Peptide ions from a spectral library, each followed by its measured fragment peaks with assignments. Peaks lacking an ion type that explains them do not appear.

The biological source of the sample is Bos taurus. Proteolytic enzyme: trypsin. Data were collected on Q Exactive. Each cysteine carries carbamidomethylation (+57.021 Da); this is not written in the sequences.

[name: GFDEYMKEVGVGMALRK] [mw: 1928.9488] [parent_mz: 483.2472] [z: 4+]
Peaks
{"mz": 102.056, "i": 0.037} E immonium
{"mz": 104.054, "i": 0.087} M immonium
{"mz": 120.082, "i": 1.000} F immonium
{"mz": 129.103, "i": 0.217} y1-H2O
{"mz": 136.076, "i": 0.153} Y immonium
{"mz": 147.114, "i": 0.052} y1
{"mz": 157.098, "i": 0.053} int(VG)
{"mz": 177.103, "i": 0.849} a2
{"mz": 205.098, "i": 0.106} b2
{"mz": 217.083, "i": 0.151} int(DE-CO)
{"mz": 245.078, "i": 0.151} int(DE)
{"mz": 309.693, "i": 0.041} y5++
{"mz": 338.204, "i": 0.090} y6++
{"mz": 408.142, "i": 0.084} int(DEY)
{"mz": 414.236, "i": 0.044} int(KEVG)
{"mz": 416.300, "i": 0.096} y3
{"mz": 487.337, "i": 0.263} y4
{"mz": 575.963, "i": 0.055} y15+++
{"mz": 618.378, "i": 0.097} y5
{"mz": 675.400, "i": 0.411} y6
{"mz": 741.404, "i": 0.067} y13++
{"mz": 831.489, "i": 0.110} y8
{"mz": 1059.601, "i": 0.053} y10
Estimated probability: 99%

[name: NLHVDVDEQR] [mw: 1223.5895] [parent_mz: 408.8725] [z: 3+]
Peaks
{"mz": 101.072, "i": 0.166} Q immonium
{"mz": 102.056, "i": 0.519} E immonium
{"mz": 110.072, "i": 0.275} H immonium
{"mz": 158.093, "i": 0.159} y1-NH3
{"mz": 175.120, "i": 1.000} y1
{"mz": 286.152, "i": 0.140} y2-NH3
{"mz": 303.179, "i": 0.648} y2
{"mz": 352.163, "i": 0.175} int(HVD)
{"mz": 365.195, "i": 0.176} b3
{"mz": 414.211, "i": 0.225} y3-H2O
{"mz": 432.222, "i": 0.553} y3
{"mz": 547.249, "i": 0.713} y4
{"mz": 579.291, "i": 0.427} b5
{"mz": 761.345, "i": 0.102} y6
{"mz": 860.414, "i": 0.106} y7
Estimated probability: 99%